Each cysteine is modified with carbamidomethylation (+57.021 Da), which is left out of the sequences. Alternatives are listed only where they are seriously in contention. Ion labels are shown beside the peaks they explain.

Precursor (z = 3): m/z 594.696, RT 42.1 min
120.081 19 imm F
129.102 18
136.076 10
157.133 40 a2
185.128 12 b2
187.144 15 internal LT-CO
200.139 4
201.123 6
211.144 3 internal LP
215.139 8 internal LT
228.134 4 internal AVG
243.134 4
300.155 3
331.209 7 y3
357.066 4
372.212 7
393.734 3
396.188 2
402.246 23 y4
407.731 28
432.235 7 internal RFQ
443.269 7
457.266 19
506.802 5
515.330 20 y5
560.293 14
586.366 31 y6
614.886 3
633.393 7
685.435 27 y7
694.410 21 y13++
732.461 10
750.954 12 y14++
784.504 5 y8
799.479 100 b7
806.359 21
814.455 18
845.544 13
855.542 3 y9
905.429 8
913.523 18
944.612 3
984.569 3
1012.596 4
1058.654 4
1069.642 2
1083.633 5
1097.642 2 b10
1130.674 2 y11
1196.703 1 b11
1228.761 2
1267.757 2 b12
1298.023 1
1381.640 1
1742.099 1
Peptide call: ALPLTRFQAVVALAVGR [0.99]
Monoisotopic mass: 1781.0676 Da
Intensity explained: 59%
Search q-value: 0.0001
From protein: Condensin complex subunit 1 (NCAPD2, Q15021)
Location: 396-412
Organism: Homo sapiens
Measured neutral mass: 1781.066 Da
Residues the ladder does not order: A1-L2, T5-R6, V15-R17

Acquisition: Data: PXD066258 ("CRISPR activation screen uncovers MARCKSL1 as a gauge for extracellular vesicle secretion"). organism=Homo sapiens. Protease used: trypsin. How were the ions fragmented? By HCD.